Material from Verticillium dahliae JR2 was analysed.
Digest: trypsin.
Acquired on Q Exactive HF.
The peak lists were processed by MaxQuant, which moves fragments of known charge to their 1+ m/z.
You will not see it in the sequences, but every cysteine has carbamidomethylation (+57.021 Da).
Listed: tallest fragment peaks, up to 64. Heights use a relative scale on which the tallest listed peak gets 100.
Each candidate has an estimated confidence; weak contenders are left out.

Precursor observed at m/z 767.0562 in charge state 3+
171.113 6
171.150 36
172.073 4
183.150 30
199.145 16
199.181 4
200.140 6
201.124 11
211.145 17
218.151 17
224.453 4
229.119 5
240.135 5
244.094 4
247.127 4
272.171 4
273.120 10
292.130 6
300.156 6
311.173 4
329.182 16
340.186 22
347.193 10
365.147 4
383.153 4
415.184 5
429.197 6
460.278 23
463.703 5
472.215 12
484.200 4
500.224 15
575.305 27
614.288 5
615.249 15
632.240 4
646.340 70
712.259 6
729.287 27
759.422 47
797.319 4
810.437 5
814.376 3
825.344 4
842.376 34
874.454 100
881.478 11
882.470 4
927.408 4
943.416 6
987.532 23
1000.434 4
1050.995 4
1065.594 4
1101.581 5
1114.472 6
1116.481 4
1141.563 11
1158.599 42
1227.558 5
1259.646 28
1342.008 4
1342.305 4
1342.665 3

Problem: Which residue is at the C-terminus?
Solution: It is lysine (K).

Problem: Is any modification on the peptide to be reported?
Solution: No, none.

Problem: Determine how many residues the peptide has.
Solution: Residue count: 21.

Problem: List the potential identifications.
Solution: VVPIECDNLTGNLDIADLEAK
Est. probability: 99%

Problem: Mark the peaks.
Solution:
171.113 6 ?
171.150 36 a2
172.073 4 internal GN
183.150 30 internal PI-CO
199.145 16 b2
199.181 4 ?
200.140 6 y2-H2O
201.124 11 y2-NH3
211.145 17 internal PI
218.151 17 y2
224.453 4 ?
229.119 5 internal LD
240.135 5 ?
244.094 4 ?
247.127 4 ?
272.171 4 ?
273.120 10 internal TGN
292.130 6 ?
300.156 6 internal DIA
311.173 4 ?
329.182 16 y3-H2O
340.186 22 internal PIE
347.193 10 y3
365.147 4 ?
383.153 4 ?
415.184 5 internal DIAD
429.197 6 internal ADLE
460.278 23 y4
463.703 5 ?
472.215 12 ?
484.200 4 ?
500.224 15 ?
575.305 27 y5
614.288 5 ?
615.249 15 internal PIECD
632.240 4 ?
646.340 70 y6
712.259 6 ?
729.287 27 internal PIECDN
759.422 47 y7
797.319 4 ?
810.437 5 ?
814.376 3 ?
825.344 4 ?
842.376 34 ?
874.454 100 y8
881.478 11 ?
882.470 4 ?
927.408 4 ?
943.416 6 ?
987.532 23 y9
1000.434 4 ?
1050.995 4 y19²⁺
1065.594 4 ?
1101.581 5 y10
1114.472 6 ?
1116.481 4 ?
1141.563 11 b10
1158.599 42 y11
1227.558 5 ?
1259.646 28 y12
1342.008 4 ?
1342.305 4 ?
1342.665 3 ?

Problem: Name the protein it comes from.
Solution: Glycine cleavage system P protein (BJF96_g5351, A0AA44WKR8), residues 720 to 740 (other genes whose proteins hold it: 1).

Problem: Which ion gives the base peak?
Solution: Peak at m/z 874.454, assigned y8: the last 8 residues (DIADLEAK), charge 1+.

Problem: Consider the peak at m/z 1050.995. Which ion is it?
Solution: Assignment for m/z 1050.995: y19²⁺, i.e. the last 19 residues (PIECDNLTGNLDIADLEAK), charge 2+.

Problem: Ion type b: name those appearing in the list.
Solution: b2 and b10.